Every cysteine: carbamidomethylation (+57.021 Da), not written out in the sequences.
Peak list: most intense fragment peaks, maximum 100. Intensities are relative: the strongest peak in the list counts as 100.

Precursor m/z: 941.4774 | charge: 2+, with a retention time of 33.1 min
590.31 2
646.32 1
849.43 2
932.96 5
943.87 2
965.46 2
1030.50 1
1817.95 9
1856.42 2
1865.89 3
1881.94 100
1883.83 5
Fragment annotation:
646.32  y6
965.46  b9
590.31  b11++
932.96  parent-NH3++
1881.94  parent
Best hit: HGLEQTIADTLGPGGIM[+15.9949]R
P(correct): 60%
Alternatives: other 40%

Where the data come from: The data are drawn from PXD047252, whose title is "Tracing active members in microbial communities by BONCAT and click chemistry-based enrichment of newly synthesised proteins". Species listed for the study: Saccharomyces cerevisiae and Escherichia coli str. K-12 substr. W3110. Experimental condition: extract: newly synthesised protein eluate (amino acid-blocked streptavidin beads). Proteins were subjected to digestion with trypsin. Mass spectrometer: Bruker Daltonics timsTOF series.